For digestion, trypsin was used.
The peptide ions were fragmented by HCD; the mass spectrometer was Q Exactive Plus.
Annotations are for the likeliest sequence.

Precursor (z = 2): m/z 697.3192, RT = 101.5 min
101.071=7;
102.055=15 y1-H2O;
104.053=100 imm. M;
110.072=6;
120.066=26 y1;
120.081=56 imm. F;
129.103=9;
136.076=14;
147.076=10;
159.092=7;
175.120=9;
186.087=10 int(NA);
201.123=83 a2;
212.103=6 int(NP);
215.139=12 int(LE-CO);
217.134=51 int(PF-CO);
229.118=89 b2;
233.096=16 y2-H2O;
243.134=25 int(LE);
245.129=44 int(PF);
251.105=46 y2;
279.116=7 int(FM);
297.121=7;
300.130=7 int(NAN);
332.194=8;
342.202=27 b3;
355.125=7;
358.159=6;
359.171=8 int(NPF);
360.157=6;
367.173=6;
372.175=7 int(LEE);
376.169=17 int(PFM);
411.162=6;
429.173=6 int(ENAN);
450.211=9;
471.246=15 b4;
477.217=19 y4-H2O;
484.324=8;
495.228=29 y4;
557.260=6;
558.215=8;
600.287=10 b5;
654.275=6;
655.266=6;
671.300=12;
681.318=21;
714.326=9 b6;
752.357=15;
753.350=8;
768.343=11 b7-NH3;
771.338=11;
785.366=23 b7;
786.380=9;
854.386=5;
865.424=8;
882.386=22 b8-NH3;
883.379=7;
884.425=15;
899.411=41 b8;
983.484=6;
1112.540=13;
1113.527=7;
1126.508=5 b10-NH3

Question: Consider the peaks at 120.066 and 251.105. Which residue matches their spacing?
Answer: The match is methionine (M): gap 131.039, residue mass 131.040.

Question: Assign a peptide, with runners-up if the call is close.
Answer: DLLEENANPFMT - high, 99%

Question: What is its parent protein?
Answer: Uncharacterized protein (GL50803_008560, A8B9L4, Giardia intestinalis), residues 138 to 149.

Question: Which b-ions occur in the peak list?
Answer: b2, b3, b4, b5, b6, b7 and b8.

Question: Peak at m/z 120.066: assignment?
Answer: The ion observed at m/z 120.066 is y1. It represents the last residue (T), charge 1+.